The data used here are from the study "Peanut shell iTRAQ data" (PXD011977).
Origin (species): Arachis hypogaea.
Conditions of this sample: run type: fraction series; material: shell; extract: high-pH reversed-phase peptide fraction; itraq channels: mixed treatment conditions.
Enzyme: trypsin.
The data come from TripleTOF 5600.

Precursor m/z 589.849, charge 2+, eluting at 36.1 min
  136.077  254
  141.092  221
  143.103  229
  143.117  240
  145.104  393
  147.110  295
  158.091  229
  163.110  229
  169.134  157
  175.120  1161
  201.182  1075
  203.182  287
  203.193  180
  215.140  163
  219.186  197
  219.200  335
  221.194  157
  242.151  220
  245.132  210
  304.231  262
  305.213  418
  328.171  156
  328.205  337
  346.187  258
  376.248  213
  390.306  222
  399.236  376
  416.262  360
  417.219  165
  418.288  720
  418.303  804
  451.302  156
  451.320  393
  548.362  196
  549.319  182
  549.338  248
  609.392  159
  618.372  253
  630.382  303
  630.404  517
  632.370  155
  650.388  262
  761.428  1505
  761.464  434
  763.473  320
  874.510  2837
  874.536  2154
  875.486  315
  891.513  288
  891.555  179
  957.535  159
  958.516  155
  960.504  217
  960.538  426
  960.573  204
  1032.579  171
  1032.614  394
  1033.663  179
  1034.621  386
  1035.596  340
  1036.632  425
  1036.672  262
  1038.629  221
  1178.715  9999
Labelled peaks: y1-NH3 (158.09); y1 (175.12); cleaved tag (305.21); a1 (390.31); y4-NH3 (399.24); y4 (416.26); b1 (418.30); b2 (549.34); y6 (630.38); b3-H2O (632.37); b3 (650.39); y7 (761.43); b4 (763.47); b6 (891.51)
Candidates, best first: {"[iTRAQ8plex]-LMTLAGLR": "99%"}
Theoretical neutral mass: 1177.7160 Da; Cleavages seen: 6 of 7; Precursor neutral mass: 1177.683 Da